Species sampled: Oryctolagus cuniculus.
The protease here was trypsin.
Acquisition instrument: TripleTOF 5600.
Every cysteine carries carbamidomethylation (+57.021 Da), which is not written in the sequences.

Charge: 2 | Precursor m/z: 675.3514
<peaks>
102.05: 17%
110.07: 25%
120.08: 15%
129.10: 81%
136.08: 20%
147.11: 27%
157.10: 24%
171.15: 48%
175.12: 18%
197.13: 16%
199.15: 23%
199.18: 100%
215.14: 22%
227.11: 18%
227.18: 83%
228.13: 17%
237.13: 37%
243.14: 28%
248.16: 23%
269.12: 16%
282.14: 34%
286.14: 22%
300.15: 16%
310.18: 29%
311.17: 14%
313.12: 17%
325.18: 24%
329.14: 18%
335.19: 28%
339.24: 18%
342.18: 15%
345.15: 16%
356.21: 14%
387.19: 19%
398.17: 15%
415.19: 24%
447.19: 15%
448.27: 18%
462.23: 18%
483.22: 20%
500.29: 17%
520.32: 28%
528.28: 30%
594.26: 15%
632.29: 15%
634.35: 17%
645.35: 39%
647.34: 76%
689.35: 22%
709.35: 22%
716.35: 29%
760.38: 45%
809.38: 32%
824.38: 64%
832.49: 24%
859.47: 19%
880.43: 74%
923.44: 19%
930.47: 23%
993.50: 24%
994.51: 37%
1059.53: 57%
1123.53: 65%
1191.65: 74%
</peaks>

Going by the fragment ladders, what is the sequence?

A precursor at m/z 675.3514 with charge 2+ means a neutral mass of 1348.688 Da.

Starting from water plus a proton (19.018), the y series reads from the C-terminus:
y1 147.11: +128.09 = K
y2 248.16: +101.05 = T
y3 335.19: +87.03 = S
y4 448.27: +113.08 = L/I
y6 709.35: +261.08 = maybe C(+57.02) + T, or M(+15.99) + N; order not shown
y7 824.38: +115.03 = D
y8 923.44: +99.06 = V
y10 1123.53: +200.09 = maybe A + E; order not shown
Going from the last y ion to the whole peptide (MH+): 226.17 = perhaps L/I + L/I

b series read N-terminus first; origin at a proton (1.007):
b2 227.18: +226.17 = perhaps L/I + L/I
b3 356.21: +129.03 = E

Between the cleavages of b 356.21 and y 923.44, by the precursor mass: 71.05 = A

What the steps support is [226.17 Da]EAVD[261.08 Da]LSTK; they leave the rest open. Leu and Ile weigh the same, so both are written L.

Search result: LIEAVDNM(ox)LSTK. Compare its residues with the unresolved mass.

LI accounts for the 226.17 gap (calc. 226.168).
NM(ox) accounts for the 261.08 gap (calc. 261.078).
Its calculated mass is 1348.691 Da, and the precursor gives 1348.688.

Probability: 99%
Labelled peaks: 102.05 E immonium, 147.11 y1, 199.18 a2, 227.18 b2, 248.16 y2, 329.14 internal-VDN, 335.19 y3, 356.21 b3, 448.27 y4, 462.23 y8 2+, 709.35 y6, 760.38 y7-CH4SO, 824.38 y7, 923.44 y8, 1059.53 y10-CH4SO, 1123.53 y10